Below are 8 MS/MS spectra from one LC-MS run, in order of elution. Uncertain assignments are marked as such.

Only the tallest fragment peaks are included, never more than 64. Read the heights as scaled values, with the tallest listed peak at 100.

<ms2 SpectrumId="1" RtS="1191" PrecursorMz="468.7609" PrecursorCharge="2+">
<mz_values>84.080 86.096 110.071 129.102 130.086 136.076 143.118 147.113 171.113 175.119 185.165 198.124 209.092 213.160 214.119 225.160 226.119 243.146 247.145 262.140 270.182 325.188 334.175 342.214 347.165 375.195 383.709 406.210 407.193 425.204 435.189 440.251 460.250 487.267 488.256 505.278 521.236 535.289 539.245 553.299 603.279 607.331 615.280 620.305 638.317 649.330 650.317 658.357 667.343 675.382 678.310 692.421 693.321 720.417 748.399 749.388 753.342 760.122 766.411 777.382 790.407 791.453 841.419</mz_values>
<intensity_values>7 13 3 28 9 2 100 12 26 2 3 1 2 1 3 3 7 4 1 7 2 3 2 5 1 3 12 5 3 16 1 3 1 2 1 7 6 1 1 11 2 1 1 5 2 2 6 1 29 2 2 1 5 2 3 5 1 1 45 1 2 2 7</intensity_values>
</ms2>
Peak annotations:
147.113  y1
262.140  y2
425.204  y3
553.299  y4
667.343  y5
334.175  y5²⁺
766.411  y6
383.709  y6²⁺
440.251  y7²⁺
171.113  b2
270.182  b3
675.382  b6
790.407  b7
129.102  y1-H2O
130.086  y1-NH3
407.193  y3-H2O
535.289  y4-H2O
649.330  y5-H2O
650.317  y5-NH3
748.399  y6-H2O
749.388  y6-NH3
375.195  y6-NH3²⁺
658.357  b6-NH3
143.118  a2
460.250  precursor-NH3²⁺
185.165  int(IV-CO)
213.160  int(IV)
214.119  int(VN)
243.146  int(NK)
342.214  int(VNK)
406.210  int(NKY)
505.278  int(VNKY)
521.236  int(NKYD)
84.080  immonium K-NH3
86.096  immonium L/I
136.076  immonium Y
ID: GIVNKYDK, secure
Mods: none | Observed mass: 935.507 Da

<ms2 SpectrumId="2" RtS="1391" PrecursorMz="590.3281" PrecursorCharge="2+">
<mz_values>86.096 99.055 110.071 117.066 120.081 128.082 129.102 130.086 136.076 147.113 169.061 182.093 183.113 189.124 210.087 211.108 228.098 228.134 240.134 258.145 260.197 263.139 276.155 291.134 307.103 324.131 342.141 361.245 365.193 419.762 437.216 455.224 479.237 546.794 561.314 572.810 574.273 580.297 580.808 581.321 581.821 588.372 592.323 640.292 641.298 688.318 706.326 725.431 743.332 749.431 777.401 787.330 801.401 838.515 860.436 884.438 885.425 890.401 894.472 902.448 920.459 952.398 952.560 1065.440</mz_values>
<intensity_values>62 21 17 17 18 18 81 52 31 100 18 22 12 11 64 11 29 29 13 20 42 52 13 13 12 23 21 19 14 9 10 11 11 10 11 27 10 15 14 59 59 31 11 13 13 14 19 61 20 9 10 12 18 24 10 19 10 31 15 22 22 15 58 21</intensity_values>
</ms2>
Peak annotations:
147.113  y1
260.197  y2
361.245  y3
588.372  y5
725.431  y6
838.515  y7
419.762  y7²⁺
952.560  y8
228.098  b2
342.141  b3
455.224  b4
706.326  b6
920.459  b8
129.102  y1-H2O
130.086  y1-NH3
210.087  b2-H2O
324.131  b3-H2O
437.216  b4-H2O
574.273  b5-H2O
688.318  b6-H2O
801.401  b7-H2O
902.448  b8-H2O
581.321  precursor-H2O²⁺
228.134  int(NL)
365.193  int(NLH)
479.237  int(NLHN)
86.096  immonium L/I
110.071  immonium H
581.821  precursor-H2O²⁺ 13C
ID: (ac)-GQNLHNITIK, probable
Mods: acetylation on the N-terminus | Observed mass: 1178.642 Da

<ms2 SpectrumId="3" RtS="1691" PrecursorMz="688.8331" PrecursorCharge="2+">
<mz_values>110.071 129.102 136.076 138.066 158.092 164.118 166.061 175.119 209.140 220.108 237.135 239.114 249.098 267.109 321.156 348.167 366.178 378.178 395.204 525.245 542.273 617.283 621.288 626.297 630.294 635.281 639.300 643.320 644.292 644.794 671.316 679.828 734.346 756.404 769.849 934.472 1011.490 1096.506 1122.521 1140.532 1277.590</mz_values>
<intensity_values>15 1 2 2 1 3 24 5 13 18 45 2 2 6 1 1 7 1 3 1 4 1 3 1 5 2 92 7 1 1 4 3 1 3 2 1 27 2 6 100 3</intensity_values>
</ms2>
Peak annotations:
175.119  y1
395.204  y3
542.273  y4
643.320  y5
756.404  y6
1011.490  y9
1140.532  y10
1277.590  y11
639.300  y11²⁺
237.135  b2
366.178  b3
734.346  b7
158.092  y1-NH3
321.156  y2-NH3
378.178  y3-NH3
525.245  y4-NH3
626.297  y5-NH3
1122.521  y10-H2O
630.294  y11-H2O²⁺
348.167  b3-H2O
209.140  a2
679.828  precursor-H2O²⁺
239.114  int(HE-CO)
249.098  int(HE-H2O)
267.109  int(HE)
110.071  immonium H
136.076  immonium Y
ID: VHED(-h2o)GTITFGYR, favoured; alternatively VHEDGT(-h2o)ITFGYR, outside chance
Same sequence; the site is what is uncertain.
Observed mass: 1375.652 Da

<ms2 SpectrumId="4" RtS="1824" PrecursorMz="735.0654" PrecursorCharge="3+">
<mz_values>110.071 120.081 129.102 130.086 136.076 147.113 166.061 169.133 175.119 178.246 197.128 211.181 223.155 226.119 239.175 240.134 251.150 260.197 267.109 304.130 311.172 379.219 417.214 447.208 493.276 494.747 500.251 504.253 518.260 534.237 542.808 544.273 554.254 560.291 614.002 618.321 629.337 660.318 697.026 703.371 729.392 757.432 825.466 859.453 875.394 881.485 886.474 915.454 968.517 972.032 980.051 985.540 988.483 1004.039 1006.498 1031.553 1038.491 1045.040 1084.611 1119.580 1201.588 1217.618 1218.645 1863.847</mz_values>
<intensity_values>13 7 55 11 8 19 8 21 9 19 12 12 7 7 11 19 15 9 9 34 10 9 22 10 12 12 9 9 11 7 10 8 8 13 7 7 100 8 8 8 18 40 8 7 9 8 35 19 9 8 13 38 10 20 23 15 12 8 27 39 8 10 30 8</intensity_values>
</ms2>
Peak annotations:
175.119  y1
629.337  y5
757.432  y6
379.219  y6²⁺
886.474  y7
985.540  y8
493.276  y8²⁺
1084.611  y9
542.808  y9²⁺
825.466  y14²⁺
1004.039  y17²⁺
197.128  b2
311.172  b3
554.254  b5
447.208  b8²⁺
1006.498  b9
1119.580  b10
560.291  b10²⁺
1218.645  b11
968.517  y8-NH3
881.485  y15-NH3²⁺
875.394  b8-H2O
988.483  b9-H2O
494.747  b9-H2O²⁺
169.133  a2
729.392  precursor-NH3³⁺
226.119  int(PQ)
267.109  int(EH)
110.071  immonium H
ID: (+26)-VANNEHTTLLVVEKPQQTR, favoured
Observed mass: 2202.174 Da

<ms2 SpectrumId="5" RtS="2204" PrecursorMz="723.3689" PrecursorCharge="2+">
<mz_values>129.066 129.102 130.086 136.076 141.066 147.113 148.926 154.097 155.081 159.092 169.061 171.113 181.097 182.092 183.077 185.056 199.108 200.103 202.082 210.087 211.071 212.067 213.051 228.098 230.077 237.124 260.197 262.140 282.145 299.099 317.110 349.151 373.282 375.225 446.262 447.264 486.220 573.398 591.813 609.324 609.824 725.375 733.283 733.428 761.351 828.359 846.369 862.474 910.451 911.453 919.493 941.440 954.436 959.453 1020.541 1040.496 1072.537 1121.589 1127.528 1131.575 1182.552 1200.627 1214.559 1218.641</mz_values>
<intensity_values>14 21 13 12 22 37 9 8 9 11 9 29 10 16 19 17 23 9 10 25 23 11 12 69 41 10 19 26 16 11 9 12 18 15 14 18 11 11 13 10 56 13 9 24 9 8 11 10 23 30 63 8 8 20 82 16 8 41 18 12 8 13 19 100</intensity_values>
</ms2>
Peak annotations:
147.113  y1
260.197  y2
373.282  y3
573.398  y5
733.428  y6
862.474  y7
919.493  y8
1020.541  y9
1121.589  y10
1218.641  y11
609.824  y11²⁺
228.098  b2
129.102  y1-H2O
130.086  y1-NH3
1200.627  y11-H2O
210.087  b2-H2O
211.071  b2-NH3
200.103  a2
171.113  int(PT-CO)
181.097  int(PT-H2O)
199.108  int(PT)
486.220  int(PTTGE)
ID: (ac)-ANPTTGEC(cam)SLLIK, uncertain
Observed mass: 1444.723 Da

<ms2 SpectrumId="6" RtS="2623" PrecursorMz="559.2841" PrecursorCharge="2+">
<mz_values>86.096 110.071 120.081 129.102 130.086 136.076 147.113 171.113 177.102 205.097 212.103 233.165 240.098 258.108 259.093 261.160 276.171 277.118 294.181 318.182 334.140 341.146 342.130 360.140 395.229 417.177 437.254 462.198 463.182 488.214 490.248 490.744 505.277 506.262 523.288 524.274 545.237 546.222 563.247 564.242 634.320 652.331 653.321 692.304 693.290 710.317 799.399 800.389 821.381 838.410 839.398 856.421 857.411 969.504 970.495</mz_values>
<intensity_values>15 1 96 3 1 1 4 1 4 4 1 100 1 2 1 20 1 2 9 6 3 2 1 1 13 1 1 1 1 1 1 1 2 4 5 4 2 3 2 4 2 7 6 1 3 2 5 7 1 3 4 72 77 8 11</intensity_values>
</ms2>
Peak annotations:
147.113  y1
294.181  y2
395.229  y3
523.288  y4
652.331  y5
799.399  y6
856.421  y7
969.504  y8
261.160  b2
318.182  b3
129.102  y1-H2O
130.086  y1-NH3
276.171  y2-H2O
505.277  y4-H2O
506.262  y4-NH3
634.320  y5-H2O
838.410  y7-H2O
839.398  y7-NH3
233.165  a2
171.113  int(LG)
177.102  int(GF-CO)
205.097  int(GF)
240.098  int(EQ-H2O)
258.108  int(EQ)
277.118  int(FE)
334.140  int(GFE)
462.198  int(GFEQ)
86.096  immonium L/I
120.081  immonium F
ID: FLGFEQTFK as its M+1 isotope, probable
Mods: none | Observed mass: 1116.554 Da (M+1 peak)

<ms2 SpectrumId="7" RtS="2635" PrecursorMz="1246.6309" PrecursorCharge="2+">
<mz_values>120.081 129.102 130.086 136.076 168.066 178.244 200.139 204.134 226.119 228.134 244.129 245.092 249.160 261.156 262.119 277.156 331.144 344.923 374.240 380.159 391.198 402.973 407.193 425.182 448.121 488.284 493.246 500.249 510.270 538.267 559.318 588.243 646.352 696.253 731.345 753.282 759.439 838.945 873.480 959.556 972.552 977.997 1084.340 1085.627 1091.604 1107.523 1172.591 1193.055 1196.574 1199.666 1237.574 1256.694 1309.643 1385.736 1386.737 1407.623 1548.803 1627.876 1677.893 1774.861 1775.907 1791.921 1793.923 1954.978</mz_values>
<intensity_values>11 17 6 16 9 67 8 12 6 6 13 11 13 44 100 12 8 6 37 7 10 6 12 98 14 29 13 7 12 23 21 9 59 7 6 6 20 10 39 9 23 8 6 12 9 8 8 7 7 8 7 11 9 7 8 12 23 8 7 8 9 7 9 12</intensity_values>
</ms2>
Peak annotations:
204.134  y2
261.156  y3
374.240  y4
488.284  y5
559.318  y6
646.352  y7
759.439  y8
873.480  y9
972.552  y10
1085.627  y11
1199.666  y12
1256.694  y13
1385.736  y14
1548.803  y15
838.945  y16²⁺
1791.921  y17
1954.978  y18
977.997  y18²⁺
262.119  b2
425.182  b3
538.267  b4
1107.523  b8
1407.623  b11
129.102  y1-H2O
130.086  y1-NH3
244.129  y3-NH3
245.092  b2-NH3
510.270  a4
200.139  int(NI-CO)
228.134  int(NI)
249.160  int(YI-CO)
277.156  int(YI)
391.198  int(NYI)
407.193  int(YN(deam)K)
120.081  immonium F
136.076  immonium Y
1386.737  y14 13C
ID: FNYIYN(deam)KYEGNIVNISANIGGK, probable
Mods: deamidation on N6 | Observed mass: 2491.247 Da

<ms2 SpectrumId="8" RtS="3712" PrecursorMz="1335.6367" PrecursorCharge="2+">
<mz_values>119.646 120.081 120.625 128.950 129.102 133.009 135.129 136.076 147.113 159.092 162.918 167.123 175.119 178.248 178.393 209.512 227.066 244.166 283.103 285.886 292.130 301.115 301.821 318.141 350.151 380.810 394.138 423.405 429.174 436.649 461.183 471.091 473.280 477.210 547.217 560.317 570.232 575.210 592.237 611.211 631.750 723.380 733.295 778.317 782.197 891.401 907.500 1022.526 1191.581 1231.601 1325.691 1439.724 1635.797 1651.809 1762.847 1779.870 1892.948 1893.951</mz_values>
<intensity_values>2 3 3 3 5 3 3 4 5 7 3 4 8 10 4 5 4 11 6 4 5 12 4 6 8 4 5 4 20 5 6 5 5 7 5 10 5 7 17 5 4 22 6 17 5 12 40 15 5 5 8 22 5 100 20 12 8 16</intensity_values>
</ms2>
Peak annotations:
175.119  y1
473.280  y4
560.317  y5
723.380  y6
907.500  y8
1022.526  y9
1325.691  y11
1439.724  y12
1651.809  y14
1779.870  y15
1892.948  y16
301.115  b3
429.174  b4
592.237  b5
778.317  b6
891.401  b7
1762.847  y15-NH3
283.103  b3-H2O
575.210  b5-NH3
292.130  int(QY)
350.151  int(YW)
477.210  int(GQQY)
136.076  immonium Y
159.092  immonium W
1893.951  y16 13C
ID: DGQQYWLQPDNW(kyn)LDAIYSNALR, uncertain; alternatively DGQQYWLQPDNW(kyn)IDAIYSNALR, uncertain
Leucine and isoleucine cannot be told apart here.
Observed mass: 2669.259 Da

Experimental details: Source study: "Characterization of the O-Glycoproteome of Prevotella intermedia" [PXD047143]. Organism(s): Prevotella intermedia ATCC 25611 = DSM 20706. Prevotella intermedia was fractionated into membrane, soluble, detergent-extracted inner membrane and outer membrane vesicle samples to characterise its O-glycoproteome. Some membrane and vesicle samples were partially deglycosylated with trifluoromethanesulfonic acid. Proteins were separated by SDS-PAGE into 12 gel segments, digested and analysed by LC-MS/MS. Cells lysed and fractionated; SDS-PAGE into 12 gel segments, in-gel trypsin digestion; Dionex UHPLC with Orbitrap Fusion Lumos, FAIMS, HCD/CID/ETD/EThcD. Conditions of this sample: strain: ATCC 25611. Proteins were digested with trypsin. MS instrument: Orbitrap Fusion Lumos.